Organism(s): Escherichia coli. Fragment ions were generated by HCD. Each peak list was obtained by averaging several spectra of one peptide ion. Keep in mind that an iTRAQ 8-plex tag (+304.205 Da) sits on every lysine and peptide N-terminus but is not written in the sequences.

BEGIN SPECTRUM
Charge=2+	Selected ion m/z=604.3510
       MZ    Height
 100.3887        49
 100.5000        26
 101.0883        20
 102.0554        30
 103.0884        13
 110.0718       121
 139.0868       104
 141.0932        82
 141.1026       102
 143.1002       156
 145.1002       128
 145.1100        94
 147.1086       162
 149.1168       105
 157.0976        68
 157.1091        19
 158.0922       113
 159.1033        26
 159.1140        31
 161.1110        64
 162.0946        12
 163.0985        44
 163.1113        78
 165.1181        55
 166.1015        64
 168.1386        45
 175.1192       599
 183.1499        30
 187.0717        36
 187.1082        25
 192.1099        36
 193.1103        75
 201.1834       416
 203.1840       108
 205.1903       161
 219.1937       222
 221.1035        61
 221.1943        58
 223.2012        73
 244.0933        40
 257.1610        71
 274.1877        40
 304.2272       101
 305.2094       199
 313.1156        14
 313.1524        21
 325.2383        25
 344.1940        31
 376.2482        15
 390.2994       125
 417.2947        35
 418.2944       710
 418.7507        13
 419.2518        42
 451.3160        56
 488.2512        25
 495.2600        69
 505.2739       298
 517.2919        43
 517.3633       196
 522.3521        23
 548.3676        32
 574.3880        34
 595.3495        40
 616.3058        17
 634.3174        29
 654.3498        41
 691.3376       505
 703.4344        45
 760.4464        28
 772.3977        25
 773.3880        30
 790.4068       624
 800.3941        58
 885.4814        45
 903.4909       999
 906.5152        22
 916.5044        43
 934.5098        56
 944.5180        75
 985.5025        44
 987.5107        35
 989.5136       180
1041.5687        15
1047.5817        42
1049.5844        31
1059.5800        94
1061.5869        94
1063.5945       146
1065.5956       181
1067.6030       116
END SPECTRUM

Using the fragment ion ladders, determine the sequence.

Charge 2+ and m/z 604.3510 put the neutral mass of the precursor at 1206.687 Da.

From the C-terminus, the y series, with water plus one proton (19.018) as its origin:
y1 175.1192: +156.1014 = R
y2 274.1877: +99.0685 = V
y(n) 505.2739: +231.0862 = perhaps C + Q (order unknown)
y(n) 634.3174: +129.0435 = E
y(n) 691.3376: +57.0202 = G
y(n) 790.4068: +99.0692 = V
Gap between the last y ion and the whole peptide (MH+): 417.29 = L/I with the terminal +304.21

Beginning at a proton (1.007), read the b ions from the N-terminus:
b1 418.2944: +417.2871 = L/I with the terminal +304.21
b2 517.3633: +99.0689 = V
b3 574.3880: +57.0247 = G
b4 703.4344: +129.0464 = E
b5 760.4464: +57.0120 = G
b7 934.5098: +174.0634 = perhaps A + C, or S + S (order unknown)
Going from the last b ion to the whole peptide (MH+ minus water): 255.17 = perhaps R + V (order unknown)

Result: LVGEG<gap 174.0634>VR, incomplete where a mass is shown. L stands for leucine or isoleucine, which have the same mass.

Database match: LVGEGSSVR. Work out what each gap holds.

174.0634 Da is SS, whose residues add up to 174.064.
Whole peptide: calculated 1206.688 Da, measured 1206.687.

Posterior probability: 99%
Identified fragments: 102.0554 imm E; 157.1091 y(1)-18; 158.0922 y(1)-17; 175.1192 y(1); 244.0933 internal GEG; 257.1610 y(2)-17; 274.1877 y(2); 305.2094 intact tag; 344.1940 y(3)-17; 390.2994 a(1); 418.2944 b(1); 488.2512 y(5)-17; 505.2739 y(5); 517.3633 b(2); 574.3880 b(3); 595.3495 precursor-18^2; 616.3058 y(6)-18; 634.3174 y(6); 691.3376 y(7); 703.4344 b(4); 760.4464 b(5); 772.3977 y(8)-18; 790.4068 y(8); 906.5152 a(7); 916.5044 b(7)-18; 934.5098 b(7)